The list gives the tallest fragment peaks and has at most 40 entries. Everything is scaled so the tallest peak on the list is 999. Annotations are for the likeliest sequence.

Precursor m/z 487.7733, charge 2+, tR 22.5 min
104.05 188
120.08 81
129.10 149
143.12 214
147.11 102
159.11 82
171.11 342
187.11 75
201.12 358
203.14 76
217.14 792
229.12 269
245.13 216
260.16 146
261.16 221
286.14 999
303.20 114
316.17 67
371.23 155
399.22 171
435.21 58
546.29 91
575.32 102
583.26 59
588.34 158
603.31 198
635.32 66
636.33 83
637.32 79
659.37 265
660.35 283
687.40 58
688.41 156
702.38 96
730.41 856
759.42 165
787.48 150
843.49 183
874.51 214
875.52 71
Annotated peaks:
m/z 147.11: y_1 +K
m/z 303.20: y_3 +GV
m/z 588.34: y_6 +GLD
m/z 659.37: y_7 +A
m/z 730.41: y_8 +A
m/z 843.49: y_9 +L
m/z 245.13: b_2 +ML
m/z 316.17: b_3 +A
m/z 129.10: y_1-H2O
m/z 217.14: a_2
m/z 286.14: internal GLD
m/z 104.05: Imm-M
Top candidate: MLAAGLDGVK
Confidence: near certain
Elemental formula: C42H75N11O13S
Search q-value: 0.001
Cleavage: one end was not made by the enzyme

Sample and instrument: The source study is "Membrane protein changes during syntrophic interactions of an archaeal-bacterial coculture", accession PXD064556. Species listed for the study: Nitratidesulfovibrio vulgaris str. Hildenborough and Methanococcus maripaludis S2. Digestion was done with trypsin. Mass spectrometer: Orbitrap Exploris 480. Fragmentation method: HCD.